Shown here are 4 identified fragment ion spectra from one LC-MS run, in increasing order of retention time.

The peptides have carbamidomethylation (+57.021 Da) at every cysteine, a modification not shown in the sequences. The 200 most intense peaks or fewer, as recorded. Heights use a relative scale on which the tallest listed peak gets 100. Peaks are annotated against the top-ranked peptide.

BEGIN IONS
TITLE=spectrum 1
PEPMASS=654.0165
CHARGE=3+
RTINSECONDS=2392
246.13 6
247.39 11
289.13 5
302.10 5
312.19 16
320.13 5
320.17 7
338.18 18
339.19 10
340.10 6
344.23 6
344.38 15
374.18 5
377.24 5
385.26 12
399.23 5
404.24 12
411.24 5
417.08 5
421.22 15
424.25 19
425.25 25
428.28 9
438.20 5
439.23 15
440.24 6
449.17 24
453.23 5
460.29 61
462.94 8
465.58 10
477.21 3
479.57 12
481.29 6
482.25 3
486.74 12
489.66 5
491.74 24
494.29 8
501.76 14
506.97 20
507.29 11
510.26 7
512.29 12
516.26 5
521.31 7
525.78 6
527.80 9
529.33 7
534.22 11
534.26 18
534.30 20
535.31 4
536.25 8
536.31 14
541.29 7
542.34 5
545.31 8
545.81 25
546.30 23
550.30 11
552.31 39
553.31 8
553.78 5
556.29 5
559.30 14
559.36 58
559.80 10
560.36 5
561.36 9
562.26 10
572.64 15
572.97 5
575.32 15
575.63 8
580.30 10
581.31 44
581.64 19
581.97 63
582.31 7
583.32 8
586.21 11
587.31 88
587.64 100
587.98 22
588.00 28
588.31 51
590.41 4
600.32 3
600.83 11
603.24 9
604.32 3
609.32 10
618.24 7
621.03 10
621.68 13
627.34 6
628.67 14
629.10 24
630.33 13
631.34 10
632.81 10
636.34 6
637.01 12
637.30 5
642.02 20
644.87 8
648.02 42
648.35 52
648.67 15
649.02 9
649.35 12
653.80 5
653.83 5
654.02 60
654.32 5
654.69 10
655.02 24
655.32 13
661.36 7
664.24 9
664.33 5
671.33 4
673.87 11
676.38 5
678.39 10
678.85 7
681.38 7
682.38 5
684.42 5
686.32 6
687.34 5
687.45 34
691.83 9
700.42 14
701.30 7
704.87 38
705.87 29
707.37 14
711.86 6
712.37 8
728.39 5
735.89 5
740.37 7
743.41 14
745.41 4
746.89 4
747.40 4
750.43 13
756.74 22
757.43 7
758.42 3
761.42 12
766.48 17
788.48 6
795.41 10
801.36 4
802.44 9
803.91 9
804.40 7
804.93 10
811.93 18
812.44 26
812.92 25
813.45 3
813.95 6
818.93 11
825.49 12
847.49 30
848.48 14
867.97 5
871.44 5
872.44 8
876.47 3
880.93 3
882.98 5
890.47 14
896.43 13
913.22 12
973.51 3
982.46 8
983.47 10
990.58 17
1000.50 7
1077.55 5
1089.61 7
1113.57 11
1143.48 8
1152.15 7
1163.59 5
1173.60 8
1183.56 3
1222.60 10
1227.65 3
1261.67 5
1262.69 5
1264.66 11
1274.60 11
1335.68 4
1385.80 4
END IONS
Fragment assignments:
460.29	y4
559.36	y5 +V
687.45	y6 +K
344.23	y6^2
847.49	y7 +C
424.25	y7^2
1089.61	y9 +EL
545.31	y9^2
1261.67	y11 +GD
704.87	y12^2 +F
761.42	y13^2 +L
811.93	y14^2 +T
587.31	y15^3 +H
338.18	b3 +SLH
439.23	b4 +T
552.31	b5 +L
871.44	b8 +FGD
1000.50	b9 +E
1113.57	b10 +L
637.30	b11^2 +C
542.34	y5-NH3
536.31	y9-H2O^2
320.17	b3-H2O
421.22	b4-H2O
534.30	b5-H2O
681.38	b6-H2O
982.46	b9-H2O
491.74	b9-H2O^2
411.24	a4
648.02	p-H2O^3
648.35	p-NH3^3
654.02	p^3
320.13	int FGD
449.17	int FGDE
553.31	b5 M+1
560.36	y5 M+1
587.64	y15^3 M+1
587.98	y15^3 M+2
682.38	b6-H2O M+1
Best hit: SLHTLFGDELCKVATLR (secure)
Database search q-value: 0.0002
Observed mass: 1959.028 Da

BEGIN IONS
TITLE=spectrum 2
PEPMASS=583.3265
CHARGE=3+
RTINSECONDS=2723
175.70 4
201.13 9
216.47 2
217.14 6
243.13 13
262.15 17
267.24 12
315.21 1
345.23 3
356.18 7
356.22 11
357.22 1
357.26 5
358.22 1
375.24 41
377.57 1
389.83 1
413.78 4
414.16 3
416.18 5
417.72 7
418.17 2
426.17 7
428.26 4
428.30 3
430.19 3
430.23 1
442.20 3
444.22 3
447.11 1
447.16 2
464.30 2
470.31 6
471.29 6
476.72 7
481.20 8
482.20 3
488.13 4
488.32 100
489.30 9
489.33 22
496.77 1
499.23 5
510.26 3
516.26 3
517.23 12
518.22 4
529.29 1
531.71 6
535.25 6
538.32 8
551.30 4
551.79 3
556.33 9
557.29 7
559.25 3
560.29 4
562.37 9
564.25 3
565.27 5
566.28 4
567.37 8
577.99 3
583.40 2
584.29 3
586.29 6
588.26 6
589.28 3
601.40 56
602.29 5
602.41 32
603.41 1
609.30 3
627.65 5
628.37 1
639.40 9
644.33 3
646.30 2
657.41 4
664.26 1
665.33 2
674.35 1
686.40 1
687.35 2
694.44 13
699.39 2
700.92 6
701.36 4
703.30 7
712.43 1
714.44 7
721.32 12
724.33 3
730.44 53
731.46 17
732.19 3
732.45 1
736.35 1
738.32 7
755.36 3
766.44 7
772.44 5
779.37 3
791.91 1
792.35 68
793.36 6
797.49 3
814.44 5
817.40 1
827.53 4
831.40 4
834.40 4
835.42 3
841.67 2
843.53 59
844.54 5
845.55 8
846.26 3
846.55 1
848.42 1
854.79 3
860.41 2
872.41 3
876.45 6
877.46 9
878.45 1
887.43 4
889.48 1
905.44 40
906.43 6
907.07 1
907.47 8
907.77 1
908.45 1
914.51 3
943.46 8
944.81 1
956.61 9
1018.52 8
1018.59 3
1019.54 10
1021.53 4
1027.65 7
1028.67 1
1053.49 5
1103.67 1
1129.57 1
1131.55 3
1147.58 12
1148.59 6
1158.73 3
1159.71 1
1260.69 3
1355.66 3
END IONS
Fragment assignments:
262.15	y2 +SR
375.24	y3 +I
488.32	y4 +I
601.40	y5 +L
730.44	y6 +E
843.53	y7 +L
956.61	y8 +I
1027.65	y9 +A
772.44	y14^2
721.32	b7
792.35	b8 +A
905.44	b9 +I
1018.52	b10 +L
1147.58	b11 +E
357.22	y3-H2O
470.31	y4-H2O
471.29	y4-NH3
712.43	y6-H2O
703.30	b7-H2O
887.43	b9-H2O
444.22	b9-H2O^2
1129.57	b11-H2O
565.27	b11-H2O^2
243.13	int LE
356.22	int ILE
602.41	y5 M+1
Best hit: GFGSDKEAILELIISR (secure)
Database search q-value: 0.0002
Observed mass: 1746.958 Da

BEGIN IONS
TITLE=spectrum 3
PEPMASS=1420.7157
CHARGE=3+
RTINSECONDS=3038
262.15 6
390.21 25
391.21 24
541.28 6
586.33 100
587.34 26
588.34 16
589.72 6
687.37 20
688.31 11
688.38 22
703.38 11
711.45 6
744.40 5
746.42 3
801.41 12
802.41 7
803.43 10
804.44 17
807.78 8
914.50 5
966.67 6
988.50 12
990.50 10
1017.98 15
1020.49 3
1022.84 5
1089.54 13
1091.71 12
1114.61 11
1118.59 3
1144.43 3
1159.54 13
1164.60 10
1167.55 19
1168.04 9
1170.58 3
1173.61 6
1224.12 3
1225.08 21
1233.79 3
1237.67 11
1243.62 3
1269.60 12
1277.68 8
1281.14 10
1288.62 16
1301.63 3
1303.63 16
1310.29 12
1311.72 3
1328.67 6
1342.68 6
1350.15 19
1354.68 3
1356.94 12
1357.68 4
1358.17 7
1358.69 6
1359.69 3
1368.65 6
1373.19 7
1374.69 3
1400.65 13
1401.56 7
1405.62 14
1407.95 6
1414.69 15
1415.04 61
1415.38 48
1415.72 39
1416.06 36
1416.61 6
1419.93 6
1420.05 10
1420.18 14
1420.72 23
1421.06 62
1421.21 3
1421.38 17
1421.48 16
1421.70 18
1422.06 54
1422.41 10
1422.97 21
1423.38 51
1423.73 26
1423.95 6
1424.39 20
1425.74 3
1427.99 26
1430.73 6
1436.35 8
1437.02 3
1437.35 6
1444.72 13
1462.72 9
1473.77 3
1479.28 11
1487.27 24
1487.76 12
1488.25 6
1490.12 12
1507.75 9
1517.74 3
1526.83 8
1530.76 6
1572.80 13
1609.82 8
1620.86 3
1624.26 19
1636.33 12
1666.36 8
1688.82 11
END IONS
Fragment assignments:
262.15	y2 +SR
390.21	y3 +Q
586.33	y5 +PV
687.37	y6 +T
744.40	y7 +G
801.41	y8 +G
914.50	y9 +L
1507.75	y29^2
703.38	b6
990.50	b8 +TW
1374.69	b12
1269.60	y12-H2O
1357.68	b12-NH3
1414.69	p-H2O^3
1415.04	p-NH3^3
587.34	y5 M+1
588.34	y5 M+2
802.41	y8 M+1
1415.38	p-NH3^3 M+1
1415.72	p-NH3^3 M+2
1416.06	p-NH3^3 M+3
Best hit: QGQIIYTWQGAQSTQDEVAASAILTAQLDEELGGTPVQSR (probable)
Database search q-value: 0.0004
Observed mass: 4259.125 Da

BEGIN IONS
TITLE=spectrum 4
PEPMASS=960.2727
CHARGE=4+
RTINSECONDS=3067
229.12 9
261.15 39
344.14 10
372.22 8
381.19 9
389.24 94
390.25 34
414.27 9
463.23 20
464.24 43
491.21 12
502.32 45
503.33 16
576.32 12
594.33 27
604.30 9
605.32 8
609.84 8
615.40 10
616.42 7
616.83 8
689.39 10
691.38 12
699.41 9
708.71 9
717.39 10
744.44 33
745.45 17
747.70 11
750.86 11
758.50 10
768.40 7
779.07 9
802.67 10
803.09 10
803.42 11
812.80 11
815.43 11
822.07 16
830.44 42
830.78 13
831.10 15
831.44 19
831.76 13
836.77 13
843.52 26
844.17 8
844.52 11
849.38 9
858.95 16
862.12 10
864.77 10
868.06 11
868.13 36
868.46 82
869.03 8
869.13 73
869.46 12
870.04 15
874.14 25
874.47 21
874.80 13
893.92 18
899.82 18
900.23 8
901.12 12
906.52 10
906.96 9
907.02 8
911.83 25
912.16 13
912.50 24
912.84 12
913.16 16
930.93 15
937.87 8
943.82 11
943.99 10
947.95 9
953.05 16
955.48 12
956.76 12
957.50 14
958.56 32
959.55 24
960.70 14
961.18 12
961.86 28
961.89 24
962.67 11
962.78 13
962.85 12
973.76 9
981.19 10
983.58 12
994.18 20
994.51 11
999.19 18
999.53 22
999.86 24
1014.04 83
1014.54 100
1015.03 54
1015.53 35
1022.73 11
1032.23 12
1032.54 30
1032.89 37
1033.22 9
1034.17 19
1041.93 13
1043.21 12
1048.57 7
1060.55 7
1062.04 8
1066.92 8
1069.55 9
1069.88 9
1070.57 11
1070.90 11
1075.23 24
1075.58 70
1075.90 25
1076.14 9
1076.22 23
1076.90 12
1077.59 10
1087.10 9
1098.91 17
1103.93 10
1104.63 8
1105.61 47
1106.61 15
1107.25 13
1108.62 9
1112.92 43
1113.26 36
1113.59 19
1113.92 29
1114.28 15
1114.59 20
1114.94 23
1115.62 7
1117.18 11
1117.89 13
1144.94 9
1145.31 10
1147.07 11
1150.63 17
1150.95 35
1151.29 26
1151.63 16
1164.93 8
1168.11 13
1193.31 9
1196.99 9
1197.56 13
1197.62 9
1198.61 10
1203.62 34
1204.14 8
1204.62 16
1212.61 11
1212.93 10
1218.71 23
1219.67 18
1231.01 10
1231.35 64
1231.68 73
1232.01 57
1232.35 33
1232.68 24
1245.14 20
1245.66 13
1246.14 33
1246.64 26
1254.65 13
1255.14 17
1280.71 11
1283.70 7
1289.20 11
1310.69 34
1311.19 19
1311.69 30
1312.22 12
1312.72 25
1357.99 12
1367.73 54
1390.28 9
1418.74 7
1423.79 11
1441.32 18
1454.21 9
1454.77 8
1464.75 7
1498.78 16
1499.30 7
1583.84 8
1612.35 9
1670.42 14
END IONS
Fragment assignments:
261.15	y2 +LE
389.24	y3 +K
502.32	y4 +L
615.40	y5 +L
744.44	y6 +E
843.52	y7 +V
958.56	y8 +D
1105.61	y9 +F
1218.71	y10 +I
609.84	y10^2
906.52	y16^2
1043.21	y29^3
1075.58	y30^3 +P
414.27	b4
1060.55	b10
957.50	b19^2
1014.04	b20^2 +I
708.71	b21^3 +P
1168.11	b23^2 +PN
779.07	b23^3
1203.62	b24^2 +A
1310.69	b26^2 +TL
874.14	b26^3
911.83	b27^3 +I
999.19	b29^3 +FD
1032.23	b30^3 +V
1612.35	b31^2 +E
1075.23	b31^3
1112.92	b32^3 +L
1150.63	b33^3 +L
1193.31	b34^3 +K
1231.01	b35^3 +L
1245.14	b25-H2O^2
1245.66	b25-NH3^2
344.14	int DVE
491.21	int FDVE
594.33	int PPNATL
390.25	y3 M+1
844.52	y7 M+1
874.47	b26^3 M+1
874.80	b26^3 M+2
907.02	y16^2 M+1
912.16	b27^3 M+1
912.50	b27^3 M+2
999.53	b29^3 M+1
999.86	b29^3 M+2
1014.54	b20^2 M+1
1106.61	y9 M+1
1113.26	b32^3 M+1
1113.59	b32^3 M+2
1113.92	b32^3 M+3
1150.95	b33^3 M+1
1151.29	b33^3 M+2
1151.63	b33^3 M+3
1204.14	b24^2 M+1
1311.19	b26^2 M+1
1311.69	b26^2 M+2
Best hit: AKLTISPDYAYGATGHPGIIPPNATLIFDVELLKLE (probable)
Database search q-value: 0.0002
Observed mass: 3837.062 Da

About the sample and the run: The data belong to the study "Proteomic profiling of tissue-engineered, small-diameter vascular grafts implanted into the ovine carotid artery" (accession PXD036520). The analysed material came from Ovis aries. Proteins were subjected to digestion with trypsin. Instrument: timsTOF Pro.